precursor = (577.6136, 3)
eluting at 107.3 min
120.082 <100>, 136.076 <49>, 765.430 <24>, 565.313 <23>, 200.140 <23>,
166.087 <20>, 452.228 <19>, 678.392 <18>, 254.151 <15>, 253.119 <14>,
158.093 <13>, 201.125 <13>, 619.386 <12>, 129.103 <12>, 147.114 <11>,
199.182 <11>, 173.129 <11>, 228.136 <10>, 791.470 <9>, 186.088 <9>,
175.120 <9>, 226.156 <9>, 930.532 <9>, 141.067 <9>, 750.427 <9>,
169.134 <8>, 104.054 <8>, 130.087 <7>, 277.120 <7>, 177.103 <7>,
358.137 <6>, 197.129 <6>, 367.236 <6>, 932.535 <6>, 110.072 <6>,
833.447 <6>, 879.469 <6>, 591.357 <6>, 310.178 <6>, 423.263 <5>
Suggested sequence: NAGDMINSYSILYNR [near certain, 99%]
Mods: none; Calculated monoisotopic mass: 1729.8094 Da; Precursor mass error: +5.5 ppm; Intensity explained: 32%; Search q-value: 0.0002; Protein: ATP synthase subunit gamma (ATP3, A0A1D8PRY3); Position in protein: 259-273; Species: Candida albicans; Observed mass: 1729.819 Da; Order not shown by the fragments: N1-A2, G3-D4, M5-Y9, Y13-N14
Identified fragments: 104.054 immonium M, 136.076 immonium Y, 158.093 a2, 175.120 y1, 186.088 b2, 358.137 b4, 452.228 y3, 565.313 y4, 678.392 y5, 765.430 y6

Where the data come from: Sample from Candida albicans. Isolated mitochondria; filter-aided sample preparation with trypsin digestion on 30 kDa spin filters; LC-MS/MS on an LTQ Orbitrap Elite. Sample conditions: material: isolated mitochondria; extract: FASP trypsin digest. Digested with trypsin. Data were collected with HCD fragmentation on LTQ Orbitrap Elite.